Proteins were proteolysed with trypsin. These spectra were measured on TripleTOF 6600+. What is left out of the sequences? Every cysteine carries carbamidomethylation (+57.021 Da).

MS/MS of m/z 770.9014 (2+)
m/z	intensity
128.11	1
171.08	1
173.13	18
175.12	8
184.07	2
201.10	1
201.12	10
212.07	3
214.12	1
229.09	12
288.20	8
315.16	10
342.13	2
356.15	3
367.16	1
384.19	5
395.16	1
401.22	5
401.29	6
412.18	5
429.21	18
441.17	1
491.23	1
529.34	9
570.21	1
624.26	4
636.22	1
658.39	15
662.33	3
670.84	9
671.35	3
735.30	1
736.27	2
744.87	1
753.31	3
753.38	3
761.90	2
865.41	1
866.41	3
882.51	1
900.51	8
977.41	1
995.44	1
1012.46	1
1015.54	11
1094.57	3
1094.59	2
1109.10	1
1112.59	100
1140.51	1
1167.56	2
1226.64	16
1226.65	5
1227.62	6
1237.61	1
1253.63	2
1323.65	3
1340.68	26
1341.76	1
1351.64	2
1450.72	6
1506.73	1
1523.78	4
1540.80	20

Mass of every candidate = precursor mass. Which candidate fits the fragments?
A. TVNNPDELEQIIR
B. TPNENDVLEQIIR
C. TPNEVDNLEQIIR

Select A (TVNNPDELEQIIR).

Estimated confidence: 0.99
Fragment assignments: 175.12 y1 | 288.20 y2 | 401.29 y3 | 529.34 y4 | 658.39 y5 | 900.51 y7 | 1015.54 y8 | 1112.59 y9 | 1226.64 y10 | 1340.68 y11 | 670.84 y11++ | 201.12 b2 | 315.16 b3 | 429.21 b4 | 1012.46 b9 | 1140.51 b10 | 882.51 y7-H2O | 1094.59 y9-H2O | 1323.65 y11-NH3 | 662.33 y11-NH3++ | 412.18 b4-NH3 | 624.26 b6-NH3 | 753.31 b7-NH3 | 865.41 b8-H2O | 995.44 b9-NH3 | 173.13 a2 | 401.22 a4 | 761.90 precursor-H2O++ | 1540.80 precursor | 214.12 internal VN | 229.09 internal NN